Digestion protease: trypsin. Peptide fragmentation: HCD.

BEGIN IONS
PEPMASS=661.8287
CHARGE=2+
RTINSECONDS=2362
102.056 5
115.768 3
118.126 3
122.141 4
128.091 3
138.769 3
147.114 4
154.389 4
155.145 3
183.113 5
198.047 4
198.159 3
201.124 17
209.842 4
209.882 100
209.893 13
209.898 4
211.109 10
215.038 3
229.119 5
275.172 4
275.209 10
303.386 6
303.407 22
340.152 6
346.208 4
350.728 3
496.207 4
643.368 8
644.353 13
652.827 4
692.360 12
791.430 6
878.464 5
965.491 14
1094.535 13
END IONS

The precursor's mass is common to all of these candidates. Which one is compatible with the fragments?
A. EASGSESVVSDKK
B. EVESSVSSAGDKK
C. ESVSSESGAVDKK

Select B (EVESSVSSAGDKK).

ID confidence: 0.99
Identified fragments: 201.124 is a2, 965.491 is y10, 1094.535 is y11, 692.360 is y7, 211.109 is b2-H2O, 275.209 is y2, 791.430 is y8, 340.152 is b3-H2O, 229.119 is b2, 878.464 is y9, 102.056 is a1, 652.827 is p-H2O++, 147.114 is y1